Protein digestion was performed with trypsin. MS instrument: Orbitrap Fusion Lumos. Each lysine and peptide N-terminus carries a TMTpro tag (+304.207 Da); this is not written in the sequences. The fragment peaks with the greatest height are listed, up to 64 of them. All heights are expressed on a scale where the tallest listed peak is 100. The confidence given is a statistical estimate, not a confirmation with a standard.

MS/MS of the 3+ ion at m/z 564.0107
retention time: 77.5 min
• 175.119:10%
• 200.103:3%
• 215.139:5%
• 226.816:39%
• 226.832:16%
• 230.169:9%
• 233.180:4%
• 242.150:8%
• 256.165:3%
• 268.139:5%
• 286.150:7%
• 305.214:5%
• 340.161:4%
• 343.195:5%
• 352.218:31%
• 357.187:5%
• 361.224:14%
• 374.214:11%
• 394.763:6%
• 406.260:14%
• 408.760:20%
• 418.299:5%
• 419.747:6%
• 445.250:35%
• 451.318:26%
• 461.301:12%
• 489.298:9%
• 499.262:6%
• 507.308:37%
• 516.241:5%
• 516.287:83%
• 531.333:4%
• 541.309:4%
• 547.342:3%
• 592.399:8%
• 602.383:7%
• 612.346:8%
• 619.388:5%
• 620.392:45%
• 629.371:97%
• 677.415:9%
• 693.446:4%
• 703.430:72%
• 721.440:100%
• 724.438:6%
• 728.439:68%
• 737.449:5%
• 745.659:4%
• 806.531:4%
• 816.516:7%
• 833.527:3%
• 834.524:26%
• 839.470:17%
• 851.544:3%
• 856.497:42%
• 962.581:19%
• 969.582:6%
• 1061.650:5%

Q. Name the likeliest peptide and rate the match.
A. TTLTLQVIAAAQR
Assignment confidence: high, 99%

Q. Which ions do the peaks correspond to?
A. 175.119 = y1; 374.214 = y3; 445.250 = y4; 516.287 = y5; 629.371 = y6; 728.439 = y7; 856.497 = y8; 969.582 = y9; 406.260 = b1; 507.308 = b2; 620.392 = b3; 721.440 = b4; 834.524 = b5; 962.581 = b6; 1061.650 = b7; 286.150 = y2-17; 357.187 = y3-17; 499.262 = y5-17; 612.346 = y6-17; 839.470 = y8-17; 489.298 = b2-18; 602.383 = b3-18; 703.430 = b4-18; 816.516 = b5-18; 592.399 = a3; 693.446 = a4; 806.531 = a5; 200.103 = AQ internal; 215.139 = TL internal; 242.150 = LQ internal; 256.165 = IAA internal; 343.195 = TLQ internal; 305.214 = cleaved tag

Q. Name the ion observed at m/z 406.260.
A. m/z 406.260 is b1: the first residue (T), charge 1+.

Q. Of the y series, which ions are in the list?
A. y1, y3, y4, y5, y6, y7, y8 and y9.